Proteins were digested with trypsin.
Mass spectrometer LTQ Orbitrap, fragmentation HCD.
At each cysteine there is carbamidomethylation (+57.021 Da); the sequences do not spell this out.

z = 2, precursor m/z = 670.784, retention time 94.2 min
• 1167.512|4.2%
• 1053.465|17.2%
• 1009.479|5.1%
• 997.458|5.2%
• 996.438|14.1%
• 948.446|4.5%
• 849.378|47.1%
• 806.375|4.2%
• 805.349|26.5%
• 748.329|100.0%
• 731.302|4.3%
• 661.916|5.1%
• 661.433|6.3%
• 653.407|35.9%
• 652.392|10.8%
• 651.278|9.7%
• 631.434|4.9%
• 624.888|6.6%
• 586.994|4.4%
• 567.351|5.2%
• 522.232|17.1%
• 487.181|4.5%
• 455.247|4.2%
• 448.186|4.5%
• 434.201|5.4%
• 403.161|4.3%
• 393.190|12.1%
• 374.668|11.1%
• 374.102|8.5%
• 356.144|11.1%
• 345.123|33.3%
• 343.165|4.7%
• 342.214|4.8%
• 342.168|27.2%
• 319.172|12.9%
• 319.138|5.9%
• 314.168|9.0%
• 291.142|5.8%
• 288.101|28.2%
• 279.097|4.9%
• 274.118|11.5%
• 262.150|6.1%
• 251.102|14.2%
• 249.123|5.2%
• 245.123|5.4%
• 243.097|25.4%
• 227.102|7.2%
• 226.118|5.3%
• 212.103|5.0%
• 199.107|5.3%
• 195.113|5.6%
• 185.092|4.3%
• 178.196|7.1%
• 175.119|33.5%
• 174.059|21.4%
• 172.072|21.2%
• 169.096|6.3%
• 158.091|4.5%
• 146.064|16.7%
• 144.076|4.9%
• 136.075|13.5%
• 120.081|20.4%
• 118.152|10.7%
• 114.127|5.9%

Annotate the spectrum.
immonium F = 120.081, NG-28 internal = 144.076, a1 = 146.064, y1-17 = 158.091, NG internal = 172.072, b1 = 174.059, y1 = 175.119, TP internal = 199.107, PE internal = 227.102, y2-17 = 245.123, FT internal = 249.123, y2 = 262.150, b2 = 288.101, NGF internal = 319.138, b3 = 345.123, PEE internal = 356.144, y6^2+ = 374.668, y3 = 393.190, y4 = 522.232, y5 = 651.278, y6-17 = 731.302, y6 = 748.329, y7 = 849.378, y8 = 996.438, y9 = 1053.465, y10 = 1167.512

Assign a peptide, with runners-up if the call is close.
(ac)-MNGFTPEEMSR
Match confidence: 99%

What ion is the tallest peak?
The identity of the m/z 748.329 peak is y6: the last 6 residues (PEEMSR), charge 1+.

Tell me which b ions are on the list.
b1, b2 and b3.

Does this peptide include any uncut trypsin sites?
No site was missed.